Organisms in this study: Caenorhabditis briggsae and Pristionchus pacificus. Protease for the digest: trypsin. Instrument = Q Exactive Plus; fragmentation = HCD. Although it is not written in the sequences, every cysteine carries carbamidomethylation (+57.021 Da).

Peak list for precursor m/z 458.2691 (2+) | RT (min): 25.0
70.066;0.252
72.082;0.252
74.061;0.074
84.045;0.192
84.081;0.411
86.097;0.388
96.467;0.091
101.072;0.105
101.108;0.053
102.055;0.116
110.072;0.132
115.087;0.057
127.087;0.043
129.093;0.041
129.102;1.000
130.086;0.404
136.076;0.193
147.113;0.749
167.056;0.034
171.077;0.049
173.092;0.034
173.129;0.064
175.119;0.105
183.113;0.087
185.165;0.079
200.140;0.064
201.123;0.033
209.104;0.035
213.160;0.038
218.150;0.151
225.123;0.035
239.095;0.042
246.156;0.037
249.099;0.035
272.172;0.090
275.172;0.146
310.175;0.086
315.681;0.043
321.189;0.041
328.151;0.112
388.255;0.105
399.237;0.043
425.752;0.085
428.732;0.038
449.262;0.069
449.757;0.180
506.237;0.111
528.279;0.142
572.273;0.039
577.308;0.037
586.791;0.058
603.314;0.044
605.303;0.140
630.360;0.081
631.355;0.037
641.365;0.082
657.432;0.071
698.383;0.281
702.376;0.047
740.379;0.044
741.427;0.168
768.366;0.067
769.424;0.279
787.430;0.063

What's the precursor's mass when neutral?
Multiplying (m/z − 1.00728) by 2 gives a neutral mass of 914.524 Da.

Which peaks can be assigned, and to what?
147.11: y1 +K
218.15: y2 +A
275.17: y3 +G
388.26: y4 +L
399.24: b3 +RLE
528.28: b4 +E
641.37: b5 +L
321.19: b5++
698.38: b6 +G
769.42: b7 +A
129.10: y1-H2O
130.09: y1-NH3
200.14: y2-H2O
201.12: y2-NH3
741.43: y7-H2O
449.26: precursor-H2O++
449.76: precursor-NH3++
84.05: E-H2O immonium
84.08: K-NH3 immonium
86.10: L/I immonium
101.11: K immonium
102.06: E immonium

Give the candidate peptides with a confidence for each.
RLEELGAK
Probability correct: 0.95
Lower-ranked matches: none